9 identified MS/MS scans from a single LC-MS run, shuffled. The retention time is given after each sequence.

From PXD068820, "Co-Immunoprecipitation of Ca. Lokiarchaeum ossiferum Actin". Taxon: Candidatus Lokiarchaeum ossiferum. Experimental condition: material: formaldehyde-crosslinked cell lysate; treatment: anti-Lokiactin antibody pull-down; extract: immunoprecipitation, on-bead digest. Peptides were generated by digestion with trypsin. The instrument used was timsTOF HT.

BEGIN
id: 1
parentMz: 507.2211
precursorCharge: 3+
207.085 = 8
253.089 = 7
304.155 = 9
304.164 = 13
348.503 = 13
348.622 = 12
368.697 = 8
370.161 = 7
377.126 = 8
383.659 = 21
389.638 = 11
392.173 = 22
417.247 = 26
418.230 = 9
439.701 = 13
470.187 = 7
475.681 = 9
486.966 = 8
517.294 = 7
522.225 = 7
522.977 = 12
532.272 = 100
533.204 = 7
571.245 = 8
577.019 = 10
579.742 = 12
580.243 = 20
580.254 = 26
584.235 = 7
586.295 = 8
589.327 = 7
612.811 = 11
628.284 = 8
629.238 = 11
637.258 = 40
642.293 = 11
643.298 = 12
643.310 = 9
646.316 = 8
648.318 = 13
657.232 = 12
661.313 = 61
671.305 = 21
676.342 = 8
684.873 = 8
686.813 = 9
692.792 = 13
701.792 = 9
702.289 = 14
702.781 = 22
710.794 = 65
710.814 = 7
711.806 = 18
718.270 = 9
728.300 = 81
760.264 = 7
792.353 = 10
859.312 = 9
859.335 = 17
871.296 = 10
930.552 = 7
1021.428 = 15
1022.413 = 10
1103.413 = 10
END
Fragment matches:
- 532.272: y4
- 728.300: b6
- 710.794: y11++
- 661.313: y5
- 637.258: y10++
- 417.247: y3
- 859.335: b7
- 1021.428: y8
- 702.289: y11-NH3++
- 304.164: y2
- 579.742: y9++
- 1103.413: b9
- 792.353: y6
- 701.792: y11-H2O++
- 643.310: y5-H2O
Proposed peptide: VFDHDNMEDLER 99%
Retention time: 32.2 min

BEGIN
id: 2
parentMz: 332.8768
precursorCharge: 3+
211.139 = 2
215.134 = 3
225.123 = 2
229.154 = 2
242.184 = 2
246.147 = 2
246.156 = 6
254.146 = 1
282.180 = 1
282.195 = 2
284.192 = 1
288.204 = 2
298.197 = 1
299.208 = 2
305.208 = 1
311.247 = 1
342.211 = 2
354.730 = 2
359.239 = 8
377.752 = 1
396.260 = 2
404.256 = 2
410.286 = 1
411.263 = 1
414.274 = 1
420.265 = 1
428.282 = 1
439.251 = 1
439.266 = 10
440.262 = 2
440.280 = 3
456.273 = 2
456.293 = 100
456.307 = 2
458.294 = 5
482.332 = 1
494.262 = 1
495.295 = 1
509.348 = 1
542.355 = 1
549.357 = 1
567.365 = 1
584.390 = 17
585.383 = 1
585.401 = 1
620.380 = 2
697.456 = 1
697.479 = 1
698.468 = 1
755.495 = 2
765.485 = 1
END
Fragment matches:
- 456.293: y4
- 584.390: y5
- 439.266: y4-NH3
- 359.239: y3
- 246.156: y2
- 342.211: y3-NH3
- 620.380: b6-H2O
- 396.260: internal-GLKP
- 299.208: internal-GLK
- 225.123: b2-H2O
- 567.365: y5-NH3
- 377.752: y7++
- 697.479: y6
- 282.180: internal-PLA
Proposed peptide: ELGLKPLAR 99%
Retention time: 32.2 min

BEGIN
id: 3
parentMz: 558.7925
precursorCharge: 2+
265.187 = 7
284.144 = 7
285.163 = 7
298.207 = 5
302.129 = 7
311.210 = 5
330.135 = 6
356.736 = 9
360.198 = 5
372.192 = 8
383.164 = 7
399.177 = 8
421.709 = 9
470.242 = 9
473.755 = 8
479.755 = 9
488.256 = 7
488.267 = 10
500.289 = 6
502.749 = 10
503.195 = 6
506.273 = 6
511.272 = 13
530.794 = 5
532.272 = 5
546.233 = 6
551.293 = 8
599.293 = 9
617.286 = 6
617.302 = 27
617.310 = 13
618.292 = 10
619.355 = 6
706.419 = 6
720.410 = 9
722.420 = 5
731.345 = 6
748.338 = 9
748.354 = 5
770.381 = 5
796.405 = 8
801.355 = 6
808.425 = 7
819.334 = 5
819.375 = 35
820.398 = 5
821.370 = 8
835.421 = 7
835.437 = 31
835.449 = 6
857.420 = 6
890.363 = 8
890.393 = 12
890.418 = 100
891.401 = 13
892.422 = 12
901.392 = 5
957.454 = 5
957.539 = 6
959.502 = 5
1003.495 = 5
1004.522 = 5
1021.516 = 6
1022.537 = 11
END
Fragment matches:
- 890.418: y8
- 819.375: y7
- 617.302: y5
- 748.338: y6
- 470.242: y4-H2O
- 599.293: y5-H2O
- 488.256: y4
- 500.289: b5
- 360.198: y3
- 1003.495: y9
Proposed peptide: LLAAMEQNAR 99%
Retention time: 29.4 min

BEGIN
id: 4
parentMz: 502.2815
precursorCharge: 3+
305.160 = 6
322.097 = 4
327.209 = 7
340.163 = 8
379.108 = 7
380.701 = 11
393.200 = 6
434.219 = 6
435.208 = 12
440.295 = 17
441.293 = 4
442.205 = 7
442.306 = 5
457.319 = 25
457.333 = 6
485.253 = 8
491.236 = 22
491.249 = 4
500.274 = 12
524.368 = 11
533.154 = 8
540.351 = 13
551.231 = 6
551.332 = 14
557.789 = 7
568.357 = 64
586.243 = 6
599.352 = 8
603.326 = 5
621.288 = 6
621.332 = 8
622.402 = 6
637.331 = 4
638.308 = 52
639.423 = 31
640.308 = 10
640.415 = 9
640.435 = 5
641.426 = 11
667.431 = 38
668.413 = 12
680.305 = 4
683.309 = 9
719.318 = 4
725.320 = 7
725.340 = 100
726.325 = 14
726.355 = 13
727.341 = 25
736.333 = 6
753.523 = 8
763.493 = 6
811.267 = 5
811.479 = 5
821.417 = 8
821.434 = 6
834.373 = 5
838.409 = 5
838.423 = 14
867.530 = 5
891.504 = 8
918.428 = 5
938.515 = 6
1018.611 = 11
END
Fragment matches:
- 725.340: y6
- 568.357: b5
- 638.308: y5
- 667.431: b6
- 491.236: y4
- 440.295: b4
- 838.423: y7
- 551.332: b5-NH3
- 327.209: b3
- 621.288: y5-NH3
- 434.219: y3
- 763.493: b7-NH3
- 867.530: b8
Proposed peptide: RGLLQVISFGC[+57.0215]VR 99%
Retention time: 52.7 min

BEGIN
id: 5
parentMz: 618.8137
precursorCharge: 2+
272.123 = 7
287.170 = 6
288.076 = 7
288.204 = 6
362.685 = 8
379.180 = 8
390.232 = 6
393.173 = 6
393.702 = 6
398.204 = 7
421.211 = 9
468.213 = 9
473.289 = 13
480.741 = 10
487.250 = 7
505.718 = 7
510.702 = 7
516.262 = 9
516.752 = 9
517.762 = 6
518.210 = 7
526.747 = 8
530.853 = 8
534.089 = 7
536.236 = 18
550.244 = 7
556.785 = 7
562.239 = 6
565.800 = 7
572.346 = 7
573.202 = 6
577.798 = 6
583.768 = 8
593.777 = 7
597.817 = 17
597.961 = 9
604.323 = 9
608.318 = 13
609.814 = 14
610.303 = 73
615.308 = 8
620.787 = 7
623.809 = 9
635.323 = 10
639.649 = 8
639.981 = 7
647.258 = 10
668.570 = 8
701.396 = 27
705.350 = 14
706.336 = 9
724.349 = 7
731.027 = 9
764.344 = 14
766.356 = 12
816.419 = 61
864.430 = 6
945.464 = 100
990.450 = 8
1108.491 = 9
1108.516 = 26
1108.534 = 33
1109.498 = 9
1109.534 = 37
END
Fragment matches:
- 945.464: y8
- 610.303: p-NH3++
- 816.419: y7
- 1109.534: y9 isotope
- 1108.534: y9
- 701.396: y6
- 536.236: b4
- 609.814: p-H2O++
- 764.344: b6
- 473.289: y4
- 647.258: b5-H2O
- 421.211: b3
- 572.346: y5
- 288.204: y2
Proposed peptide: KYEDEVQGLR 99%
Retention time: 25.2 min

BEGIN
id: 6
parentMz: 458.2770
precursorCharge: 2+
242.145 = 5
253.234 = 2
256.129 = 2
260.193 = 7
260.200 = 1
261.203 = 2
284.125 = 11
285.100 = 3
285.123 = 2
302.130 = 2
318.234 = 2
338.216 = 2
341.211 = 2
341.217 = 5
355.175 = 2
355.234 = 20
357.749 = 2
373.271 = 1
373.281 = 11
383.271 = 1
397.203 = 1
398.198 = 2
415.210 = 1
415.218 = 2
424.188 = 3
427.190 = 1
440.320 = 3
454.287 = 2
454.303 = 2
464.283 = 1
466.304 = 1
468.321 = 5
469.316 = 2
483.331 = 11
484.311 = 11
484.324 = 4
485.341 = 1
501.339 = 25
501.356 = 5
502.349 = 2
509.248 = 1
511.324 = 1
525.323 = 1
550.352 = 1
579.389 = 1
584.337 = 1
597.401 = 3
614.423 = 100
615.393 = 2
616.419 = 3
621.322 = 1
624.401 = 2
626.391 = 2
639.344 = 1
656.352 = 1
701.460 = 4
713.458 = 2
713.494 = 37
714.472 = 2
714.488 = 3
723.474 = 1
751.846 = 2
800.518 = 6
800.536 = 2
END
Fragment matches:
- 614.423: y5
- 713.494: y6
- 501.339: y4
- 355.234: internal-IQL
- 373.281: y3
- 484.311: y4-NH3
- 483.331: y4-H2O
- 284.125: b3-H2O
- 800.518: y7
- 341.217: internal-VIQ
- 468.321: internal-IQLL
- 597.401: y5-NH3
- 454.303: internal-VIQL
- 415.218: b4
- 302.130: b3
- 260.200: y2
- 656.352: b6
- 397.203: b4-H2O
- 639.344: b6-NH3
Proposed peptide: DSVIQLLK 99%
Retention time: 46.6 min

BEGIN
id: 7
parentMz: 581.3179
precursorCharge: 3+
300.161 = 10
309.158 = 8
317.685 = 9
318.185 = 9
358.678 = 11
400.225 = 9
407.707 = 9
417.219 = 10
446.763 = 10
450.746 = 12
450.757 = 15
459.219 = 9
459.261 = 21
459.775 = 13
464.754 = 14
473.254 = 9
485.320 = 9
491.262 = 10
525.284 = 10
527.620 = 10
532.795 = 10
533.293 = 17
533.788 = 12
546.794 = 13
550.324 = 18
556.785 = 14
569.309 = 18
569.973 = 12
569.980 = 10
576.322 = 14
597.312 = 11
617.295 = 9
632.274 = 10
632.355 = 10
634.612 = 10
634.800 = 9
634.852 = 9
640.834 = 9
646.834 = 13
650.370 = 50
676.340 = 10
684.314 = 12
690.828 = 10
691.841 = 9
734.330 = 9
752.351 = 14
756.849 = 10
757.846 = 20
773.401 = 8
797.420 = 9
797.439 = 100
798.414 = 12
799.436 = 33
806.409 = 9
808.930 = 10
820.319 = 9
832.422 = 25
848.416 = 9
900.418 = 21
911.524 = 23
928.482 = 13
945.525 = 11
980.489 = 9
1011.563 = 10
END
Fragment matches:
- 797.439: y7
- 650.370: y6
- 832.422: b7
- 928.482: b8-NH3
- 546.794: b9++
- 798.414: b14++
- 945.525: b8
- 597.312: b10++
- 632.355: y6-H2O
- 446.763: y8-H2O++
- 300.161: b5-NH3++
- 1011.563: y9
- 473.254: b8++
- 640.834: b11++
- 407.707: b7-H2O++
Proposed peptide: KIDKMDTLFTSTLTK 99%
Retention time: 42.4 min

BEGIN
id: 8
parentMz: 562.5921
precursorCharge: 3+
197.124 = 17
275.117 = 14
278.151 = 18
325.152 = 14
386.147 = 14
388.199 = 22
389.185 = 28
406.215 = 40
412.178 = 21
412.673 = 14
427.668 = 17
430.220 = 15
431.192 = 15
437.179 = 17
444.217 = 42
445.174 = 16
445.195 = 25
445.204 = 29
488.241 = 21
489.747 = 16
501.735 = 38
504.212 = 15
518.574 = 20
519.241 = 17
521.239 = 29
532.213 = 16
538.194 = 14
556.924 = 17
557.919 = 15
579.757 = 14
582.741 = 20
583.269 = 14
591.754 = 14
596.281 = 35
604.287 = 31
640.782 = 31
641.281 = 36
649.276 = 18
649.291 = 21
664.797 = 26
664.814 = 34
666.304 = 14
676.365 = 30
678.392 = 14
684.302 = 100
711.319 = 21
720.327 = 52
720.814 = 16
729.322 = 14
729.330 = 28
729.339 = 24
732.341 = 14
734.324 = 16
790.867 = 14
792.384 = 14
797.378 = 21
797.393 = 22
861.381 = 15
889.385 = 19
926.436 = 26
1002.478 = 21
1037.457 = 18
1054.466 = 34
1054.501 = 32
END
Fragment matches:
- 684.302: y5
- 720.327: y11-H2O++
- 406.215: y3
- 501.735: b8++
- 641.281: b10++ isotope
- 596.281: y9++
- 664.814: y10++
- 1054.501: y8
- 640.782: b10++
- 521.239: y4
- 389.185: y3-NH3
- 729.330: y11++
- 926.436: y7
- 445.195: b7++
- 797.393: y6
- 1002.478: b8
- 889.385: b7
- 1037.457: y8-NH3
- 278.151: y2
- 519.241: y8-NH3++
- 556.924: p-NH3+++
- 720.814: y11-NH3++
- 504.212: y4-NH3
- 583.269: b9++
- 666.304: y5-H2O
Proposed peptide: DLEHHQELYDQMK 99%
Retention time: 28.3 min

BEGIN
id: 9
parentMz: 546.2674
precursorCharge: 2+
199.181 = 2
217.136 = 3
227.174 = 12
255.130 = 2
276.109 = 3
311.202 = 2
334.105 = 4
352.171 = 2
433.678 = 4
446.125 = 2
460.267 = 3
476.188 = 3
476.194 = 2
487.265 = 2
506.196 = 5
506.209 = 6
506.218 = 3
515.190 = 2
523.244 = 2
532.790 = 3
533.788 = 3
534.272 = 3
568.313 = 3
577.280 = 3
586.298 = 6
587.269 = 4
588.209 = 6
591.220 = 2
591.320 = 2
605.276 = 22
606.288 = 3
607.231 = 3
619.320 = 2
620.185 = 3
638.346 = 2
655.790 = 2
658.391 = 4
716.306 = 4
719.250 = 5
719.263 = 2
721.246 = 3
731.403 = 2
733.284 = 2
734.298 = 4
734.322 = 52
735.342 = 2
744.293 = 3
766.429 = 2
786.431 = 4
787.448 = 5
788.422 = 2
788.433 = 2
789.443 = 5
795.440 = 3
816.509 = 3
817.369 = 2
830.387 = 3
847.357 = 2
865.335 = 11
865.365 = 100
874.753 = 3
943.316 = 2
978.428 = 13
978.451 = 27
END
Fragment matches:
- 865.365: y7
- 734.322: y6
- 978.451: y8
- 605.276: y5
- 227.174: b2
- 506.209: y4
- 716.306: y6-H2O
- 587.269: y5-H2O
- 568.313: b5-H2O
- 199.181: a2
- 847.357: y7-H2O
- 487.265: b4
Proposed peptide: ILMEVDDEK 99%
Retention time: 32.1 min